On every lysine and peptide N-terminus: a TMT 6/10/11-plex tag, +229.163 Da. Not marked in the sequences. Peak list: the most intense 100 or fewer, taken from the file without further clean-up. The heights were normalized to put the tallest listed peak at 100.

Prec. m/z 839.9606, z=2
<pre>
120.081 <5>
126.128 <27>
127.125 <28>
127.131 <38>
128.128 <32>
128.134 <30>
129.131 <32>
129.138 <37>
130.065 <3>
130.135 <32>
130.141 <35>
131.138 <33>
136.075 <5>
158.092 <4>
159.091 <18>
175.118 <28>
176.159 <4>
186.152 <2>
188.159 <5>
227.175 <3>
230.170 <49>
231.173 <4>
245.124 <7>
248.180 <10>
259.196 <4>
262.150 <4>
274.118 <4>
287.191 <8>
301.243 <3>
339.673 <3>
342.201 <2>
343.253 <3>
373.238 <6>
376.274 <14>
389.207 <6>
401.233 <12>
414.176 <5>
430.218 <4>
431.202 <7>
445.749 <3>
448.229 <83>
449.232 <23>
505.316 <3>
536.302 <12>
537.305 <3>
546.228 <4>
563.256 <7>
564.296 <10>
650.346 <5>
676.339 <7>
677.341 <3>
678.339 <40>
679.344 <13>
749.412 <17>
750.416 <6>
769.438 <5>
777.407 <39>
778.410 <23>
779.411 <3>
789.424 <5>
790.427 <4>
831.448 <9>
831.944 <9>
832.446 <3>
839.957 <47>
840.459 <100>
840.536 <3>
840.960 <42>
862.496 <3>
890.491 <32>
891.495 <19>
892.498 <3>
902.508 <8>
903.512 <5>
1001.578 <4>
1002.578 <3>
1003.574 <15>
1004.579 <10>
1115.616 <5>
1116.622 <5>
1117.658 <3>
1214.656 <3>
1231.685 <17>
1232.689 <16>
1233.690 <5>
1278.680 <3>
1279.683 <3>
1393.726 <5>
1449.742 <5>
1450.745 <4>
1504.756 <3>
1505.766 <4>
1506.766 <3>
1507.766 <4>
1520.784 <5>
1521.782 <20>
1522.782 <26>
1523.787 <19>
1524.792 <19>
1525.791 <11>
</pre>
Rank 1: GNYNVIILDWSR, 99%
Modifications: only the fixed ones
Molecular formula: C74[13C]4H120N19[15N]O21
Theoretical neutral mass: 1677.9041 Da
Precursor mass error: +1.5 ppm
Share of listed intensity explained: 75%
Cleavages seen: 11 of 11
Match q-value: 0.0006
Organism: Drosophila melanogaster
Neutral mass: 1677.907 Da
Interpreted peaks: y3 = 448.23; intact tag = 230.17; precursor²⁺ = 839.96; b4 = 678.34; b5 = 777.41; tag reporter = 127.13; tag reporter = 129.14; tag reporter = 130.14; tag reporter = 131.14; tag reporter = 129.13; b6 = 890.49; tag reporter = 130.14; tag reporter = 128.13; tag reporter = 128.13; y1 = 175.12; tag reporter = 127.13; tag reporter = 126.13; b5 iso1 = 778.41; y3 iso1 = 449.23; b6 iso1 = 891.50; W immonium = 159.09; a5 = 749.41; b9 = 1231.69; b9 iso1 = 1232.69; b7 = 1003.57; b4 iso1 = 679.34; a3 = 536.30; b2 = 401.23; b3 = 564.30; b7 iso1 = 1004.58; precursor-NH3²⁺ iso1 = 831.94; precursor-NH3²⁺ = 831.45; y7 = 902.51; b1 = 287.19; y5 = 676.34; y2-NH3 = 245.12; y4 = 563.26; y3-NH3 = 431.20; a2 = 373.24; a5 iso1 = 750.42; b9 iso2 = 1233.69; a4 = 650.35; y6 = 789.42; y7 iso1 = 903.51; y9 = 1115.62; Y immonium = 136.08; y9 iso1 = 1116.62; y1-NH3 = 158.09; internal WS = 274.12; y8 = 1001.58; y2 = 262.15; intact tag iso1 = 231.17; y6 iso1 = 790.43; y4-NH3 = 546.23; a1 = 259.20; y3-H2O = 430.22; y8 iso1 = 1002.58; b6 iso2 = 892.50; internal II = 227.18; a6 = 862.50; y10 iso1 = 1279.68; y10 = 1278.68; precursor-NH3²⁺ iso2 = 832.45; y5 iso1 = 677.34; b9-NH3 = 1214.66; b5 iso2 = 779.41; a3 iso1 = 537.31; internal ILD = 342.20

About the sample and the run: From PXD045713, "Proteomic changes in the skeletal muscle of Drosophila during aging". The sample was sourced from Drosophila melanogaster. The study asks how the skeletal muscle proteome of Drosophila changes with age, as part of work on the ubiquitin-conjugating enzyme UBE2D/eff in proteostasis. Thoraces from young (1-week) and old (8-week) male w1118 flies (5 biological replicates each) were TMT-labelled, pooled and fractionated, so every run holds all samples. Recorded for this sample: run type: fraction series; strain: w1118; material: thorax (skeletal muscle), male; mixed conditions: age 1 week and 8 weeks; fraction: 3. The protease used was trypsin. Instrument: Orbitrap Fusion, HCD.